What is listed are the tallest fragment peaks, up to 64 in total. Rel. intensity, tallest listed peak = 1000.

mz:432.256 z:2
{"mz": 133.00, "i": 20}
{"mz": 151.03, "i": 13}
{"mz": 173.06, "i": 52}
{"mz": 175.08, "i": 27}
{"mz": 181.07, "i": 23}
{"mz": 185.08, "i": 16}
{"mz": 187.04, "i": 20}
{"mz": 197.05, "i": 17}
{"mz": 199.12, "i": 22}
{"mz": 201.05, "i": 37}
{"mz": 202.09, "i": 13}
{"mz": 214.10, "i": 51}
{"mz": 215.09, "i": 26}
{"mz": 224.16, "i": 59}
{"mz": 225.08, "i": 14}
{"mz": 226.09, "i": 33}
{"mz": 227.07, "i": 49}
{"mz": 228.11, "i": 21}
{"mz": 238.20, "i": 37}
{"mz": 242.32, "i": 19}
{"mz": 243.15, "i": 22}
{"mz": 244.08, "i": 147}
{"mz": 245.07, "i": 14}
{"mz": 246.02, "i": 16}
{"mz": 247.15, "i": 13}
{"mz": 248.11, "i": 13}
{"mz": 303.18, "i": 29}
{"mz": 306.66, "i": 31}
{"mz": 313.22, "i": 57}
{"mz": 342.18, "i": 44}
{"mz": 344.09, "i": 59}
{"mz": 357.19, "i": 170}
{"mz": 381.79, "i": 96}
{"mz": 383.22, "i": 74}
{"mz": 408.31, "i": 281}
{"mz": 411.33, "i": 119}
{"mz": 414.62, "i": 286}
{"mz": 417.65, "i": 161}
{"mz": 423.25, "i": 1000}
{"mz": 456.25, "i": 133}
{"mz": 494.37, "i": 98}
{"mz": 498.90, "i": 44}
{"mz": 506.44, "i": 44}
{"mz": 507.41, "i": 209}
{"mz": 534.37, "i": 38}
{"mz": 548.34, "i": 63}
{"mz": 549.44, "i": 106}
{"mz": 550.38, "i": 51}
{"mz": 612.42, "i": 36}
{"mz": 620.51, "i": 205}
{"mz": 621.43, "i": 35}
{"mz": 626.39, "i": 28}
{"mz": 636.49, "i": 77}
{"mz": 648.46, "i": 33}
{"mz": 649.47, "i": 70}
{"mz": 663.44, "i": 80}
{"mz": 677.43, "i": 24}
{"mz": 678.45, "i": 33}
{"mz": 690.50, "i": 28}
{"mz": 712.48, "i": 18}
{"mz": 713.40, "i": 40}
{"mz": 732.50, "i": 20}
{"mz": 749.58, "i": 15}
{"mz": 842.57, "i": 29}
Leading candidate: DQLVGLGR(+6), 99%
Mods: a heavy SILAC label on R8 | Matched intensity: 49% | Backbone bonds with an ion: 5 of 7 | Source protein: Elongator complex protein 1 (ELP1, O95163) | Position in protein: 1043-1050 | Species: Homo sapiens
Matched peaks: 423.25 -> p-H2O++ | 408.31 -> y4 | 507.41 -> y5 | 620.51 -> y6 | 357.19 -> b3 | 244.08 -> b2 | 456.25 -> b4 | 227.07 -> b2-NH3 | 238.20 -> y2 | 621.43 -> y6 M+1 | 226.09 -> b2-H2O | 626.39 -> b6 | 181.07 -> y1

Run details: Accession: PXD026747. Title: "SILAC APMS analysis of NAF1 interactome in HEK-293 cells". The analysed material came from Homo sapiens. Cleavage enzyme: trypsin. Which instrument? LTQ Orbitrap Elite. Fragment m/z values are accurate only to about 0.5.